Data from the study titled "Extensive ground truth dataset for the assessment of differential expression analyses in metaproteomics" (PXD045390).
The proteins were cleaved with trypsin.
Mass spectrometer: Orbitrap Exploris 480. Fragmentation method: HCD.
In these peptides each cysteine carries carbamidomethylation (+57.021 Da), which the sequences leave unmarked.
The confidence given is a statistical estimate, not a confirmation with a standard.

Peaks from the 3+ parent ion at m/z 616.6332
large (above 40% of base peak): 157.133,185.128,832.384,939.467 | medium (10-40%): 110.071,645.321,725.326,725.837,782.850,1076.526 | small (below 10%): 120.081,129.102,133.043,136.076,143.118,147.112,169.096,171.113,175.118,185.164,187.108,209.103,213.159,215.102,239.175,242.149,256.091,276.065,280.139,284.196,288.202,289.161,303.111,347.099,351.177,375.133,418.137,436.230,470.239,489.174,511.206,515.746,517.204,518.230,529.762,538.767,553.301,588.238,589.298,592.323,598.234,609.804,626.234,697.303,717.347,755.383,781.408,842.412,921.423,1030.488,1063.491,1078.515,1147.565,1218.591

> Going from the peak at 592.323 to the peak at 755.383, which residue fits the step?
The gap is 163.060, which matches tyrosine (Y), residue mass 163.063.

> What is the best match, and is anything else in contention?
AIVDCAAAHPSYGVFGGR
Conf.: very strong

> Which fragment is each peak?
175.12: y1 | 289.16: y3 | 436.23: y4 | 592.32: y6 | 755.38: y7 | 842.41: y8 | 939.47: y9 | 470.24: y9^2 | 1076.53: y10 | 538.77: y10^2 | 1147.57: y11 | 1218.59: y12 | 609.80: y12^2 | 645.32: y13^2 | 782.85: y15^2 | 832.38: y16^2 | 185.13: b2 | 284.20: b3 | 529.76: y10-H2O^2 | 157.13: a2 | 185.16: int. IV-CO | 187.11: int. VD-CO | 209.10: int. AH | 213.16: int. IV | 215.10: int. VD | 276.07: int. DC | 280.14: int. AAH | 303.11: int. CAA | 347.10: int. DCA | 351.18: int. AAAH | 375.13: int. VDC | 418.14: int. DCAA | 110.07: imm. H | 120.08: imm. F | 133.04: imm. C(cam) | 136.08: imm. Y

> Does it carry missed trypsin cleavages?
No missed cleavages.

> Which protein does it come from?
Glycosyltransferase (pssI, Q1MD40, Rhizobium johnstonii), residues 105 to 122; number of other genes with the same peptide: 8.